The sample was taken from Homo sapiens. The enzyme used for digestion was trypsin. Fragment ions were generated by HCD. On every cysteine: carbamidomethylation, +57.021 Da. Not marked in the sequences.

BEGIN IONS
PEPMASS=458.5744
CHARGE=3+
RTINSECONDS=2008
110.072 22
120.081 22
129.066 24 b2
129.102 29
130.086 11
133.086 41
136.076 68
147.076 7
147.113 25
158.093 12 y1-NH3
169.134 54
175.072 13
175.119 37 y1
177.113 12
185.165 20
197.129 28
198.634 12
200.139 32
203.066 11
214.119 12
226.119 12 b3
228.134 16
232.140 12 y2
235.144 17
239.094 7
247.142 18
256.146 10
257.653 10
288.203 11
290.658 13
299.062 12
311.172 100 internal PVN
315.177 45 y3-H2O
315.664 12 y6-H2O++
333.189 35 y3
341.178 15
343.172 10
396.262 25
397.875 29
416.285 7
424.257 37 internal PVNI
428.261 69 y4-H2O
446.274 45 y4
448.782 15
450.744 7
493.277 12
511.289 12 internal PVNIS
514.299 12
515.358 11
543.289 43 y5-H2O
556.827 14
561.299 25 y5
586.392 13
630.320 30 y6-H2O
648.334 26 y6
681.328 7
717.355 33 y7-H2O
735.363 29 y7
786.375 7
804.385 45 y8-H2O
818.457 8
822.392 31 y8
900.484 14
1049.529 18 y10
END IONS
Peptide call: GAPVNISSSDLTGR (0.99)
Elemental formula: C56H96N18O22
Precursor error: +4.9 ppm
Intensity explained: 50%
Protein: Casein kinase I isoform delta (CSNK1D, P48730)
Species: Homo sapiens
Measured neutral mass: 1372.701 Da